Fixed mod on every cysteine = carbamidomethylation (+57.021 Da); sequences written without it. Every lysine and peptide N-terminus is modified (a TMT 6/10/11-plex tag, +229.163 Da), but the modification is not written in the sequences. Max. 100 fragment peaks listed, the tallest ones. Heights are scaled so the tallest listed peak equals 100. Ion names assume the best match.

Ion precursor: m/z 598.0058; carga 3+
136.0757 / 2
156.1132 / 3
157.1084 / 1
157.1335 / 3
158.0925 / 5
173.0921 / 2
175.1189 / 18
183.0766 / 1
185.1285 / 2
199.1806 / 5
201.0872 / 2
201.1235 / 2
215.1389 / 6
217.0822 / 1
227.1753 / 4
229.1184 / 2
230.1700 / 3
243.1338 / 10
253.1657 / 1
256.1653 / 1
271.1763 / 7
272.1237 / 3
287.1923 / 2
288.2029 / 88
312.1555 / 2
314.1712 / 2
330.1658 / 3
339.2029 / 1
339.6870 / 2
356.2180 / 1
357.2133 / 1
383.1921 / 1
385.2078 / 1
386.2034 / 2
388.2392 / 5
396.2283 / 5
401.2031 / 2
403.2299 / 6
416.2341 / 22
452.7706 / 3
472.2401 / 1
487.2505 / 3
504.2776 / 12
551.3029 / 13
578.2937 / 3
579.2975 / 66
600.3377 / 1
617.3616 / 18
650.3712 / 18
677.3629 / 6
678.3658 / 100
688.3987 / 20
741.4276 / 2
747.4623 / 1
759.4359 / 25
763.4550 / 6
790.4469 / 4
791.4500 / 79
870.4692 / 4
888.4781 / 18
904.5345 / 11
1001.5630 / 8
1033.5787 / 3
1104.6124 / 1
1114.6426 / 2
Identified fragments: {"y1 +R": 175.1189, "y2 +L": 288.2029, "y3 +D": 403.2299, "y4 +T": 504.2776, "y5 +L": 617.3616, "y6 +A": 688.3987, "y7 +A": 759.4359, "y8 +E": 888.4781, "y9 +L": 1001.5630, "y10 +L": 1114.6426, "b1 +G": 287.1923, "b2 +E": 416.2341, "b3 +Y": 579.2975, "b4 +V": 678.3658, "b5 +L": 791.4500, "b6 +L": 904.5345, "b7 +E": 1033.5787, "b8 +A": 1104.6124, "y1-H2O": 157.1084, "y1-NH3": 158.0925, "y2-NH3": 271.1763, "y3-NH3": 386.2034, "y4-NH3": 487.2505, "y5-NH3": 600.3377, "y7-H2O": 741.4276, "y8-H2O": 870.4692, "a2": 388.2392, "a3": 551.3029, "a4": 650.3712, "a5": 763.4550, "int. AL-CO": 157.1335, "int. EA-CO": 173.0921, "int. EA-H2O": 183.0766, "int. AL": 185.1285, "int. LL-CO": 199.1806, "int. EA": 201.0872, "int. DL-CO": 201.1235, "int. LT": 215.1389, "int. TD": 217.0822, "int. LL": 227.1753, "int. DL": 229.1184, "int. LE": 243.1338, "int. AAL": 256.1653, "int. EAA": 272.1237, "int. LTD-H2O": 312.1555, "int. LEA": 314.1712, "int. LTD": 330.1658, "int. LLE": 356.2180, "int. AALT": 357.2133, "int. LEAA": 385.2078, "int. ALTD": 401.2031, "imm. Y": 136.0757, "intact tag": 230.1700}
Rank 1: GEYVLLEAALTDLR
Chance of being right: 99%
PTMs: only the fixed ones | Formula: C78[13C]4H135N18[15N]O25 | Monoisotopic mass: 1790.9981 Da | Precursor neutral mass: 1790.996 Da | Order not shown by the fragments: none

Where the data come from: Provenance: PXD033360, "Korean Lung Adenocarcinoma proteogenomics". The sample comes from Homo sapiens. The peptides result from digestion with trypsin. Which instrument and fragmentation? Q Exactive and HCD.